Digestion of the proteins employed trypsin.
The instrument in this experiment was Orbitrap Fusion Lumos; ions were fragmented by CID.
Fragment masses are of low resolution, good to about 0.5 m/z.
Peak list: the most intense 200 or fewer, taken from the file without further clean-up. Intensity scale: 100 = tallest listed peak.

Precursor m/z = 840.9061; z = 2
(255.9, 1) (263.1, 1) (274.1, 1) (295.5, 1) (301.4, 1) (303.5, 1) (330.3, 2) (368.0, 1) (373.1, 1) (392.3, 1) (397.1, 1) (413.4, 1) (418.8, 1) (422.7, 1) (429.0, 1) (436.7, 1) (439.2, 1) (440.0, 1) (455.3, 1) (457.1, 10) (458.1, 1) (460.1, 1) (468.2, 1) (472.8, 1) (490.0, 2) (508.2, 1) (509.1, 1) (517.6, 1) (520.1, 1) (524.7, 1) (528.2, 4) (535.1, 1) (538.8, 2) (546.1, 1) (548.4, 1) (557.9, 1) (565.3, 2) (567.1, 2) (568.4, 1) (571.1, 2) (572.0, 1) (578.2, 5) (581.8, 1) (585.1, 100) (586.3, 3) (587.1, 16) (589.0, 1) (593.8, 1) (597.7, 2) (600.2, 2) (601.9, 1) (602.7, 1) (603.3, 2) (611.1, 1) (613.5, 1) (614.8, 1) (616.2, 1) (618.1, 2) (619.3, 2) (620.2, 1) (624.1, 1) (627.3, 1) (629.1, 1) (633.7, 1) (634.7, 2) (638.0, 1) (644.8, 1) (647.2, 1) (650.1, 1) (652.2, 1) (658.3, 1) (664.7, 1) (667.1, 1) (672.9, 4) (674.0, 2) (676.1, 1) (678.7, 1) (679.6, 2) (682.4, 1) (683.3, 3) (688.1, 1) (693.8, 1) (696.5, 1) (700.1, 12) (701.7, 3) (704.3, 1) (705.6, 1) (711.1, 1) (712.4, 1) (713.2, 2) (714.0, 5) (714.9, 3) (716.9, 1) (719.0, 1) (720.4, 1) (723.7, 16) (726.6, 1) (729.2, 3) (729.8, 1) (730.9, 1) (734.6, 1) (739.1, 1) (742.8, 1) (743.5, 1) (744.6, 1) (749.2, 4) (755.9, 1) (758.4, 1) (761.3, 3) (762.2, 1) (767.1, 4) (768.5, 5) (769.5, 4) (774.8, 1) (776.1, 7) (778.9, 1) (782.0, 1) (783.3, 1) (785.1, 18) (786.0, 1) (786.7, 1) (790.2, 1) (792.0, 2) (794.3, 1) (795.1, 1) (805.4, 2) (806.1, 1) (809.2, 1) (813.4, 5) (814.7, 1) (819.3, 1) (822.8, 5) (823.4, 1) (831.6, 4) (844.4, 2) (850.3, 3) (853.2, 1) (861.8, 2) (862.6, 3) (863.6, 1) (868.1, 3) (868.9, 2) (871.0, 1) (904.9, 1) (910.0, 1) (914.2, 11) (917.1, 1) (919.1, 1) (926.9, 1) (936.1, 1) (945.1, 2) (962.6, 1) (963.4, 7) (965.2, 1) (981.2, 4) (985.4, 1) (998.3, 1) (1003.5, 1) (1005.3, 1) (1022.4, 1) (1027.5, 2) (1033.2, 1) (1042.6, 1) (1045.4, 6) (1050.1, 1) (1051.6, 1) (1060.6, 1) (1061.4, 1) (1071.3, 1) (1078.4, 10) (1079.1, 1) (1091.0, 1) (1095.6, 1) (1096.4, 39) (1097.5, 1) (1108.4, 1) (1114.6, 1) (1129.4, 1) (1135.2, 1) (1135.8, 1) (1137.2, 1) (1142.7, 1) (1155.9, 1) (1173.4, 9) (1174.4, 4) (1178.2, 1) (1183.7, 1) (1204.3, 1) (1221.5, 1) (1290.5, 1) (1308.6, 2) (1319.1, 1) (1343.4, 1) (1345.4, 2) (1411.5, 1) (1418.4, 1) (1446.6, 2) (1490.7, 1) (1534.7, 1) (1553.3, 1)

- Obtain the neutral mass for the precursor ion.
  1679.798 Da = 2 × (m/z − 1.00728).

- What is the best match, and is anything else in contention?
  AYTGDQMTLDGPQRK [almost certain]

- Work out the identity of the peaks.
  490.0 b5-18
528.2 y4
567.1 y5-18
585.1 y5
586.3 y5+i
587.1 y10(2+)
618.1 b6-18
683.3 y6-17
700.1 y6
723.7 y13(2+)
749.2 b7-18
767.1 b7
813.4 y7
831.6 prec-18(2+)
850.3 b8-18
868.1 b8
914.2 y8
963.4 b9-18
981.2 b9
1027.5 y9-18
1045.4 y9
1078.4 b10-18
1096.4 b10
1097.5 b10+i
1173.4 y10
1174.4 y10+i

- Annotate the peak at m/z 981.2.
  The m/z 981.2 peak is b9, meaning the first 9 residues (AYTGDQMTL), charge 1+.